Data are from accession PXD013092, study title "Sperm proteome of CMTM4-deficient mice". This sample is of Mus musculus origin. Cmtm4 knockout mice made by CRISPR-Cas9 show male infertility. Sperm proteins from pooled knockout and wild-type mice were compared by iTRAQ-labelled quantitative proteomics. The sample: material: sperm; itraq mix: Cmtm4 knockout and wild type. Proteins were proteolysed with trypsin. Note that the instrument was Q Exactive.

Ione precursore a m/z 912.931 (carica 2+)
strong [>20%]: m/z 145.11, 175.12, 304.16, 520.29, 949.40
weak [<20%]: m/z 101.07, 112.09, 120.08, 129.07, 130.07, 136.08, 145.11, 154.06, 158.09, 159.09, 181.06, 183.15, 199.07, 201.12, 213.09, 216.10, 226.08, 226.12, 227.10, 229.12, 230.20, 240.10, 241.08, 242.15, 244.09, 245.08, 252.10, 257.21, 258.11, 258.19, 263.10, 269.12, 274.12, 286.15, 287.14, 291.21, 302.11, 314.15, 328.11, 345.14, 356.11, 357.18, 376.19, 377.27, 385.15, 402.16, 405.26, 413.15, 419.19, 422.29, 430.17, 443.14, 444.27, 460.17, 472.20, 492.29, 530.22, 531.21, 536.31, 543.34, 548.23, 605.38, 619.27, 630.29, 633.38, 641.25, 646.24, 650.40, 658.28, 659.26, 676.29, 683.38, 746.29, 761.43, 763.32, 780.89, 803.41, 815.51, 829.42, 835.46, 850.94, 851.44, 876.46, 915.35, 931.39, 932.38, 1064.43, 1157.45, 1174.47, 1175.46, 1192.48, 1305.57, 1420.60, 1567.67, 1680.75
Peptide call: (+144.10)-IFDLQDWSQEDER - near certain
Calculated monoisotopic mass: 1823.8448 Da | Share of listed intensity explained: 83% | Cleavages seen: 12 of 12 | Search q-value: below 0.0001 | Protein match: Succinate--CoA ligase [ADP-forming] subunit beta, mitochondrial (Sucla2, Q9Z2I9) | Position in protein: 288-300
Marked peaks: 175.12 = y1, 304.16 = y2, 419.19 = y3, 548.23 = y4, 676.29 = y5, 763.32 = y6, 949.40 = y7, 1064.43 = y8, 1192.48 = y9, 1305.57 = y10, 1420.60 = y11, 1567.67 = y12, 258.19 = b1, 405.26 = b2, 520.29 = b3, 633.38 = b4, 761.43 = b5, 876.46 = b6, 158.09 = y1-NH3, 286.15 = y2-H2O, 287.14 = y2-NH3, 402.16 = y3-NH3, 530.22 = y4-H2O, 531.21 = y4-NH3, 658.28 = y5-H2O, 659.26 = y5-NH3, 746.29 = y6-NH3, 931.39 = y7-H2O, 932.38 = y7-NH3, 1174.47 = y9-H2O, 1175.46 = y9-NH3, 230.20 = a1, 377.27 = a2, 492.29 = a3, 605.38 = a4, 201.12 = internal DL-CO, 216.10 = internal SQ, 229.12 = internal DL, 240.10 = internal QE-H2O, 242.15 = internal LQ, 244.09 = internal QD, 245.08 = internal ED, 258.11 = internal QE, 263.10 = internal FD, 274.12 = internal WS, 302.11 = internal DW, 345.14 = internal SQE, 357.18 = internal DLQ, 376.19 = internal FDL, 430.17 = internal QDW, 460.17 = internal SQED, 472.20 = internal DLQD, 101.07 = imm Q, 112.09 = imm R-NH3, 120.08 = imm F, 159.09 = imm W, 145.11 = tag ion